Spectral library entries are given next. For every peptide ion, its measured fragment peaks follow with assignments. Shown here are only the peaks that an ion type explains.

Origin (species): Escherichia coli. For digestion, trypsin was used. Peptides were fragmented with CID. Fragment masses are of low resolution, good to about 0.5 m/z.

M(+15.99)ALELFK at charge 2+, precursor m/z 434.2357
147.10: 9 <y(1)>
191.06: 23 <a(2)>
219.08: 27 <b(2)>
294.11: 28 <y(2)>
332.12: 23 <b(3)>
407.18: 20 <y(3)>
424.94: 43 <precursor-H2O++>
461.18: 10 <b(4)>
536.30: 51 <y(4)>
537.31: 12 <y(4) isotope>
574.32: 9 <b(5)>
649.32: 100 <y(5)>
650.33: 34 <y(5) isotope>
720.44: 28 <y(6)>
Chance of being right: 0.99